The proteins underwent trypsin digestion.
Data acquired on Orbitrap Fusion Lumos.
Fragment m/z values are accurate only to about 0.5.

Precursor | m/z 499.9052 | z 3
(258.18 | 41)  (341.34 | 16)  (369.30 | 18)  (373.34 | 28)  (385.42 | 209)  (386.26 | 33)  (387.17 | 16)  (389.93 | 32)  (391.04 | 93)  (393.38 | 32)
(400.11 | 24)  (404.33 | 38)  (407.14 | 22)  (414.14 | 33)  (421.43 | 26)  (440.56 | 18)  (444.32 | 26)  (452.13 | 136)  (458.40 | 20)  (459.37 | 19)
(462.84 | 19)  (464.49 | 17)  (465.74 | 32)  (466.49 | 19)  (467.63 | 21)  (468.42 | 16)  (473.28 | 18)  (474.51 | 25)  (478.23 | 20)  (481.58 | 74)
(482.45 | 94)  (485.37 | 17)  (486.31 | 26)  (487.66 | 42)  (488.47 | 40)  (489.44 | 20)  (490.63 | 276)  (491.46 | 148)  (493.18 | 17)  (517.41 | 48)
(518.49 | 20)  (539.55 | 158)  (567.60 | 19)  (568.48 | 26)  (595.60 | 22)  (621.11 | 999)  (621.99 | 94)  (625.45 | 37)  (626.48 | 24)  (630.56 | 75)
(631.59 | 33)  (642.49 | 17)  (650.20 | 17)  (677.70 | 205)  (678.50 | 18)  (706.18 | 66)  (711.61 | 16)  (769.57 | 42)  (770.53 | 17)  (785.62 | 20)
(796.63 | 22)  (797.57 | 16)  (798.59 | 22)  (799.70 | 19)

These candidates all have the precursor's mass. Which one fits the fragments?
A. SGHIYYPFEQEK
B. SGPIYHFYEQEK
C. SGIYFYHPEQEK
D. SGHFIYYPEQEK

Option C. A count of matched b and y ions gives 3 for A, 5 for B, 10 for C and 5 for D.

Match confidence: firm
Fragment assignments: y(3) 404.33, y(8)++ 539.55, y(9)++ 621.11, y(10)++ 677.70, y(10)+++ 452.13, b(4) 421.43, b(5) 568.48